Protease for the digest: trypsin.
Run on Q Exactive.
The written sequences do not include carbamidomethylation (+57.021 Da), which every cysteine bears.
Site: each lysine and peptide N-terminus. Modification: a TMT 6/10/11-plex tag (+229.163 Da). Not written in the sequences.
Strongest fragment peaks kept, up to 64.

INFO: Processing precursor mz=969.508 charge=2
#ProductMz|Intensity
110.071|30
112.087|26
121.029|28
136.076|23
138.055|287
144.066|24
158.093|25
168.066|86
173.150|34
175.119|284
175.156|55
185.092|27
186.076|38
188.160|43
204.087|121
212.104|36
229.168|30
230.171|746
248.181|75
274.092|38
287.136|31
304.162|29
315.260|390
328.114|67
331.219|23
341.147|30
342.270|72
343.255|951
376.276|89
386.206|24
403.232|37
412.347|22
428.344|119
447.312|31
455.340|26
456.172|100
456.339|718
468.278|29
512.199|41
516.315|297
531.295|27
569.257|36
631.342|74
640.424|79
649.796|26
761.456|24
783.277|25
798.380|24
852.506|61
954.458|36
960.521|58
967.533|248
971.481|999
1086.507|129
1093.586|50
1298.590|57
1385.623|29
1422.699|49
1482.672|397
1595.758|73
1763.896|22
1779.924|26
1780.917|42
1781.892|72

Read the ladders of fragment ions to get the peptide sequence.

Since the precursor at m/z 969.508 has charge 2+, its neutral mass is 1937.001 Da.

y series, read from the C-terminus, beginning at water plus a proton (19.018):
y1 175.119: +156.101 = R
y2 304.162: +129.043 = E
y3 403.232: +99.070 = V
y4 516.315: +113.083 = L/I
y5 631.342: +115.027 = D
y? 971.481: +340.139 = a stretch that the mass alone does not identify
y? 1086.507: +115.026 = D
y? 1298.590: +212.083 = perhaps D + P (order unknown)
y? 1385.623: +87.033 = S
y? 1482.672: +97.049 = P
y? 1595.758: +113.086 = L/I
Going from the last y ion to the whole peptide (MH+): 342.25 = L/I with the terminal +229.16

In the b series, reading runs from the N-terminus and begins at a proton (1.007):
b1 343.255: +342.248 = L/I with the terminal +229.16
b2 456.339: +113.084 = L/I
b4 640.424: +184.085 = perhaps P + S (order unknown)
b6 852.506: +212.082 = perhaps D + P (order unknown)
b7 967.533: +115.027 = D
b? 1422.699: +455.166 = a stretch that the mass alone does not identify
b? 1763.896: +341.197 = a stretch that the mass alone does not identify
Last b ion to whole peptide (MH+, less water): 156.10 = R

What the steps support is LLPS<212.082>D<340.139>DLVER; they leave the rest open. Mass does not tell L from I, so L stands for either.

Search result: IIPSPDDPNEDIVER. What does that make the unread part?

PD weighs 212.080, for the gap of 212.082.
PNE weighs 340.138, for the gap of 340.139.
The peptide's calculated mass is 1936.994 Da.

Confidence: confident
Peaks accounted for: y1 +R (175.119) | y2 +E (304.162) | y3 +V (403.232) | y4 +I (516.315) | y5 +D (631.342) | y8 +PNE (971.481) | y9 +D (1086.507) | y11 +PD (1298.590) | y11++ (649.796) | y12 +S (1385.623) | y13 +P (1482.672) | y14 +I (1595.758) | y14++ (798.380) | b1 +I (343.255) | b2 +I (456.339) | b4 +PS (640.424) | b6 +PD (852.506) | b7 +D (967.533) | b11 (1422.699) | b14 +IVE (1763.896) | y1-NH3 (158.093) | y2-NH3 (287.136) | y3-NH3 (386.206) | y8-NH3 (954.458) | a1 (315.260) | a2 (428.344) | internal-PS (185.092) | internal-PN (212.104) | internal-PDD (328.114) | internal-PNE (341.147) | internal-DPNE (456.172) | internal-PSPDD (512.199) | internal-PNEDI (569.257) | immonium R-NH3 (112.087) | whole tag (230.171)